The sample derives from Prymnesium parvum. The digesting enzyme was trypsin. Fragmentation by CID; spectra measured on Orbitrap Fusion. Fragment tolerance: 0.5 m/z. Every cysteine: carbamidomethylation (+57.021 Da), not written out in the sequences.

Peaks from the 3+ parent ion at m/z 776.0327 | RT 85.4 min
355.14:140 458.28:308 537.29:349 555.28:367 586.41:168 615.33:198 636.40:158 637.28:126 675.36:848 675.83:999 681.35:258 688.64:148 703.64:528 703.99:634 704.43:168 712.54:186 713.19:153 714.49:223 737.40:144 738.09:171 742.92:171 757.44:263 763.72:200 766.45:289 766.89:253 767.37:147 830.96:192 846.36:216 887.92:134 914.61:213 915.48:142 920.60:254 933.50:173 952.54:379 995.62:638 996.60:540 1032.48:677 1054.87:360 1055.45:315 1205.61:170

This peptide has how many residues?
Peptide length = 19 residues.

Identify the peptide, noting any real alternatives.
VYCENGELRPFSCVIETPR
Certainty: 99%

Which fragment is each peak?
615.33 = y5; 714.49 = y6 +V; 1205.61 = y10; 681.35 = y11^2+ +R; 738.09 = y12^2+ +L; 830.96 = y14^2+ +GE; 887.92 = y15^2+ +N; 952.54 = y16^2+ +E; 1032.48 = y17^2+ +C; 355.14 = y3-18

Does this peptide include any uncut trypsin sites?
No missed sites.

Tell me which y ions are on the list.
y5, y6, y10, y11, y12, y14, y15, y16 and y17.

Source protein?
Uncharacterized protein (AB1Y20_017486, A0AB34JLF0), residues 104 to 122.

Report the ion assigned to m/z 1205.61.
Identity of m/z 1205.61: y10 - the last 10 residues (PFSCVIETPR), charge 1+.